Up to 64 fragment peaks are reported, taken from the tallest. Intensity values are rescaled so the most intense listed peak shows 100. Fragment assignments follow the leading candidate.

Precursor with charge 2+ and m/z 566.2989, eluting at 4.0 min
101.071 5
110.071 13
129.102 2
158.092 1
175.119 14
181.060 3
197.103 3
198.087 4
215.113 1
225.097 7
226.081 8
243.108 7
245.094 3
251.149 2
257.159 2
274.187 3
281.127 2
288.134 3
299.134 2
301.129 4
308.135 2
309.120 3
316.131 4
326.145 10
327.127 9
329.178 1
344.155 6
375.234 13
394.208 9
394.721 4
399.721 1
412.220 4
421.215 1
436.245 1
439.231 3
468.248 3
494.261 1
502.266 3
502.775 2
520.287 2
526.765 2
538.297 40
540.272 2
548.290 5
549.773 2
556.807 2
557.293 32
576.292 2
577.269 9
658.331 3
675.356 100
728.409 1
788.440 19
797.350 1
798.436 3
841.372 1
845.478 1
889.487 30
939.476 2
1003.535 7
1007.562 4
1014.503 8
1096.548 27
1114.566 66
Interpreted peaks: {"101.071": "a1", "110.071": "imm H", "158.092": "y1-NH3", "175.119": "y1", "215.113": "a2", "225.097": "b2-H2O", "226.081": "b2-NH3", "243.108": "b2", "251.149": "internal IH", "257.159": "y2-NH3", "274.187": "y2", "301.129": "internal HY", "326.145": "b3-H2O", "327.127": "b3-NH3", "329.178": "y5-H2O 2+", "344.155": "b3", "375.234": "y3", "394.721": "y6 2+", "436.245": "y7-H2O 2+", "439.231": "b4-H2O", "502.266": "y8 2+", "520.287": "y4-H2O", "538.297": "y4", "557.293": "prec-H2O 2+", "576.292": "b5-H2O", "577.269": "b5-NH3", "658.331": "y5-NH3", "675.356": "y5", "788.440": "y6", "889.487": "y7", "1003.535": "y8"}
Leading candidate: QNTIHYTVR
Probability correct: 99%
Modifications: none
Precursor error: -0.0 ppm
Matched intensity: 67%
Backbone bonds with an ion: 8 of 8
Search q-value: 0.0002
Observed mass: 1130.583 Da
Order not fixed by the main ion series: none

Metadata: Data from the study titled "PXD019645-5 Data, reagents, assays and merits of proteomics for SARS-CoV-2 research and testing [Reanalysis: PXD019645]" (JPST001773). Digestion: trypsin. Acquisition instrument: Orbitrap Fusion Lumos.